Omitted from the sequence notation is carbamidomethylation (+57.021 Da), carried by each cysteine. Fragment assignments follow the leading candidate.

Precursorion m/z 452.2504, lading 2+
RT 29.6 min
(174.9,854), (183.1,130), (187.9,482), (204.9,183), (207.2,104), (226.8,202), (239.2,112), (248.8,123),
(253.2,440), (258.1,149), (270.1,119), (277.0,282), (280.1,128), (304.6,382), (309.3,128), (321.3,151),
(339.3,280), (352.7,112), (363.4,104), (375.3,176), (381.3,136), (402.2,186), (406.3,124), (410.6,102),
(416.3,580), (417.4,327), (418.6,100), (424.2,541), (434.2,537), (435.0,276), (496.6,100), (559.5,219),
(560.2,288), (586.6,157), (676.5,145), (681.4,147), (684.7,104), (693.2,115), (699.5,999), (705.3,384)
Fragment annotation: y6 (705.3) | b7 (699.5) | b3-H2O (309.3) | b7-H2O (681.4)
Peptide call: VVKGDSLW (prob. 55%); another sequence or form (prob. 45%)
Neutral mass: 902.486 Da

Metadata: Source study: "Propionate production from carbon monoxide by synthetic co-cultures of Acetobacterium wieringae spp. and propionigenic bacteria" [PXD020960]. The study covers Acetobacterium wieringae and Anaerotignum neopropionicum DSM 3847. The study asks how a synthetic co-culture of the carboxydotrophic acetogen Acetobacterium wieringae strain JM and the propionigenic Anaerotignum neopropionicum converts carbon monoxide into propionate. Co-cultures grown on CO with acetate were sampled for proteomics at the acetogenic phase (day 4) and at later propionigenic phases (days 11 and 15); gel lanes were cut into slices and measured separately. The sample: strain: Acetobacterium wieringae strain JM + Anaerotignum neopropionicum DSM 3847; material: cell pellet; treatment: carbon monoxide with 20 mM acetate; medium: basal medium with 1 mM formate, 0.1 g/L yeast extract, 20 mM acetate, CO/N2/CO2 (50:30:20) headspace; time: day 15; extract: SDS lysate, in-gel trypsin digest; fraction: gel slice 2. Protease: trypsin. Mass spectrometer LTQ Orbitrap, fragmentation CID. Low-resolution MS/MS; allow 0.5 m/z on fragment masses.